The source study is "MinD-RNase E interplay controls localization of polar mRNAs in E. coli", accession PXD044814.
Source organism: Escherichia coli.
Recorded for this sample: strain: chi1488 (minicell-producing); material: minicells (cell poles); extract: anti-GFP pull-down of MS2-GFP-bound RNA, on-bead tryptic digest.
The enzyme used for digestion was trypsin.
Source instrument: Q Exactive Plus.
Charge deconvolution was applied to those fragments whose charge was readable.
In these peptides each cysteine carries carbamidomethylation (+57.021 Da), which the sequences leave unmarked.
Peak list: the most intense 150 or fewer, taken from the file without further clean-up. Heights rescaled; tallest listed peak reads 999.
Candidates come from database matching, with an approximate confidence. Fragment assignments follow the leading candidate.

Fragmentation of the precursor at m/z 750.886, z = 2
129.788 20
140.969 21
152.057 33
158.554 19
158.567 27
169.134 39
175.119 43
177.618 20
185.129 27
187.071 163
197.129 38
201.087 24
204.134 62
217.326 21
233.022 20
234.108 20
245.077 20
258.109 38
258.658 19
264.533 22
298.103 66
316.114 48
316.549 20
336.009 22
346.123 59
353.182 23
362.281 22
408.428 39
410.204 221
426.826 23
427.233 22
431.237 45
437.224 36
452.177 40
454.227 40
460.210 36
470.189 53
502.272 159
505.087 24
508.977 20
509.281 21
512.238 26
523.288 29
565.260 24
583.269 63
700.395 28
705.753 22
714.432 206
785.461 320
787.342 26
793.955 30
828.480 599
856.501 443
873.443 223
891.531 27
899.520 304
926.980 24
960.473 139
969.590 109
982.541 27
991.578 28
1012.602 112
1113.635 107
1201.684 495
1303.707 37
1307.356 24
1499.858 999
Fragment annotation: 175.12 y1+ +R; 431.24 y3+ +QQ; 502.27 y4+ +A; 714.43 y6+ +LV; 785.46 y7+ +A; 856.50 y8+ +A; 969.59 y9+ +L; 187.07 b2+ +GE; 787.34 b8+; 346.12 int. ETD; 427.23 int. VAQQ
Best candidate: GETDELAALVAQQR, almost certain
Molecular formula: C62H105N19O24 | Share of listed intensity explained: 26% | Bonds covered: 8 of 13 | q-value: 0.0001 | From protein: Periplasmic chaperone PpiD (ppiD, P0ADY1) | Protein positions: 178-191 | Measured neutral mass: 1499.757 Da | Stretches of unproven order: G1-E2, T3-E5, L9-V10